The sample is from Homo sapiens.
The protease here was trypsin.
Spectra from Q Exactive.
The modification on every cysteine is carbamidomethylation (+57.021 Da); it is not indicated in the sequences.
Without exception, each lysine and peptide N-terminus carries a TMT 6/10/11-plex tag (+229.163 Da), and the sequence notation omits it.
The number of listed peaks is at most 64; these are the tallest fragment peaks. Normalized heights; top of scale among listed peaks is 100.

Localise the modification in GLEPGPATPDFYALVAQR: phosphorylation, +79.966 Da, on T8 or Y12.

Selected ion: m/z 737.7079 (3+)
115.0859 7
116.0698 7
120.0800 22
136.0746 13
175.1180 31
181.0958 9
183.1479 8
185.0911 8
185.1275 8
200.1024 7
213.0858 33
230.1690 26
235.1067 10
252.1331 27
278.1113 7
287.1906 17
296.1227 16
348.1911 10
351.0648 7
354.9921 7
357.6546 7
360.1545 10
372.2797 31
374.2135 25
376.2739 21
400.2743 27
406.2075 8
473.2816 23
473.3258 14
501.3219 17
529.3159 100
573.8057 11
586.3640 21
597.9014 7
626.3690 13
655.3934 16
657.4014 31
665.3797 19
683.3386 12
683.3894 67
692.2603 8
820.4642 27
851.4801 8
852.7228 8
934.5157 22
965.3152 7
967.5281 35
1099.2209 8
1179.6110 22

T8 is the modified position, so the peptide reads GLEPGPAT[+79.9663]PDFYALVAQR. y7 at 820.4642, y8 at 967.5281 and y10 at 1179.6110 can be explained by T8 but not by Y12.

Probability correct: 99%
Fragment annotation:
175.12,y1
374.21,y3
473.28,y4
586.36,y5
657.40,y6
820.46,y7
967.53,y8
1179.61,y10
287.19,b1
400.27,b2
529.32,b3
626.37,b4
683.39,b5
851.48,b7
665.38,b5-18
934.52,b8-98
372.28,a2
501.32,a3
655.39,a5
185.09,PD-28 internal
185.13,AL internal
200.10,AQ internal
213.09,PD internal
235.11,YA internal
252.13,PGP internal
348.19,YAL internal
360.15,PDF internal
120.08,imm. F
136.07,imm. Y
230.17,tag ion